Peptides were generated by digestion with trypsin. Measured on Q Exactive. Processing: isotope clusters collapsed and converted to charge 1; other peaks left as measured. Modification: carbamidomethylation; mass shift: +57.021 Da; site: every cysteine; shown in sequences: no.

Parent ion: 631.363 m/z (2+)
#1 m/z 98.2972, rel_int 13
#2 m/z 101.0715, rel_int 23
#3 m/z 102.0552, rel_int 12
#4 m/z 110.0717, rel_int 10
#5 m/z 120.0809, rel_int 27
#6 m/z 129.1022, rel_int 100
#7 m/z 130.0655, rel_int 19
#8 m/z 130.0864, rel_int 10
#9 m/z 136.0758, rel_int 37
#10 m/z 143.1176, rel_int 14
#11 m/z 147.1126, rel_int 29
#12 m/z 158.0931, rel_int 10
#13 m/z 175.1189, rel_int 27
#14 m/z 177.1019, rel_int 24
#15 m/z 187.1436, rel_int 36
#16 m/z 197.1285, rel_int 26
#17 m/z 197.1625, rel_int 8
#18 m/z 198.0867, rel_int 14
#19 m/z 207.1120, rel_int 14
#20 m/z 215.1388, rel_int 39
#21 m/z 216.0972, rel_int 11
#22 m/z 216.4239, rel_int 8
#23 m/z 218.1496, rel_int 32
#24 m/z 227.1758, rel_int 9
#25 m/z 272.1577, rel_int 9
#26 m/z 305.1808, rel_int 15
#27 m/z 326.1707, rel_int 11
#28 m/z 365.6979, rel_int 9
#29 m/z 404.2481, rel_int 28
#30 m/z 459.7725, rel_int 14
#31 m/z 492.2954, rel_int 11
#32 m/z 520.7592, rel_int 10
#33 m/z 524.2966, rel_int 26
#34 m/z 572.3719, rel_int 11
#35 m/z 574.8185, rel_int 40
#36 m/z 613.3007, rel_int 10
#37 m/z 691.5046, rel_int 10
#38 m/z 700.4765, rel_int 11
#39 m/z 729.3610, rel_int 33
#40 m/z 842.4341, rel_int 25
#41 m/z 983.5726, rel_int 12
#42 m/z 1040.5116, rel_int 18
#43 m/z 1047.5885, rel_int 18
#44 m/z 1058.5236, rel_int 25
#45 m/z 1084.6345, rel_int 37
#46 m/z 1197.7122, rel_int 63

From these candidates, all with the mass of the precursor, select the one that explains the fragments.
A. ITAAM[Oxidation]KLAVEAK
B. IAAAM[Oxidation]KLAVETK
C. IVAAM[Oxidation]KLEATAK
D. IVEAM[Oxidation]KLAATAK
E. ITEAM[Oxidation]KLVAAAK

Result: E, ITEAM[Oxidation]KLVAAAK.

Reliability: 99%
Peak labels:
- 147.1126: y1
- 218.1496: y2
- 572.3719: y6
- 700.4765: y7
- 459.7725: y9++
- 1047.5885: y10
- 524.2966: y10++
- 574.8185: y11++
- 215.1388: b2
- 129.1022: y1-H2O
- 130.0864: y1-NH3
- 272.1577: y3-NH3
- 492.2954: y10-CH4SO++
- 1084.6345: y11-CH4SO
- 197.1285: b2-H2O
- 326.1707: b3-H2O
- 187.1436: a2
- 102.0552: imm E